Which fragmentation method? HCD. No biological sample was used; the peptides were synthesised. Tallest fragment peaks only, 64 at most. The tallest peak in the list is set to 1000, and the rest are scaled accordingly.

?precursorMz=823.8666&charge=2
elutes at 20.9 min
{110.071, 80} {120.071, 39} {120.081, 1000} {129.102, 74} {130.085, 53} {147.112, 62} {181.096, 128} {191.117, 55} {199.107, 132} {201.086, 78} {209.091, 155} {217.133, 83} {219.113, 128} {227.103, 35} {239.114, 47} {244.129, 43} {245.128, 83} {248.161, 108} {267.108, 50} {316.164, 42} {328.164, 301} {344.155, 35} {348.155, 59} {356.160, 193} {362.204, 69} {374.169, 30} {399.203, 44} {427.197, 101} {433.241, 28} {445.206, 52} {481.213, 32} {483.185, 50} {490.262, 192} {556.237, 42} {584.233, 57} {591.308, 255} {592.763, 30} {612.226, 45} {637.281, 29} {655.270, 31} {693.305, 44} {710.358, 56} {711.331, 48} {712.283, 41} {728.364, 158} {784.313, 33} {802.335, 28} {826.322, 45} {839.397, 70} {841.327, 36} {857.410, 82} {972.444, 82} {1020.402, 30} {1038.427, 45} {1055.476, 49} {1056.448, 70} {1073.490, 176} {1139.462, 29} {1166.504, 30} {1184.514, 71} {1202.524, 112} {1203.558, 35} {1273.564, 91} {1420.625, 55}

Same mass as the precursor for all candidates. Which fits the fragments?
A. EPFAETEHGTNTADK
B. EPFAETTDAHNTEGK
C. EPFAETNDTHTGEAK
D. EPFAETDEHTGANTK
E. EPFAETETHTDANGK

Final answer: D, EPFAETDEHTGANTK.

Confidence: near certain, 99%
Peak identities:
F immonium	120.081
y6	591.308
b3-H2O	356.160
y5	490.262
y10	1073.490
y7	728.364
b2-H2O	209.091
a2	199.107
internal FA	219.113
y11	1202.524
y2	248.161
b4-H2O	427.197
y12	1273.564
internal PF	245.128
internal PF-CO	217.133
y9	972.444
y8	857.410
H immonium	110.071
internal AE	201.086
y1-H2O	129.102
y11-H2O	1184.514
y8-H2O	839.397
y10-NH3	1056.448
y3	362.204
y1	147.112
internal FAE	348.155
y7-H2O	710.358
internal FA-CO	191.117
y13	1420.625
y1-NH3	130.085
b4	445.206
internal EH	267.108
internal TDEH	483.185
y10-H2O	1055.476
y7-NH3	711.331
internal HT	239.114
b9-H2O	1038.427
b5-H2O	556.237
internal PFA	316.164
internal TGAN	344.155
b2	227.103
y11-H2O++	592.763
b3	374.169
y12++	637.281
b10-H2O	1139.462
y4	433.241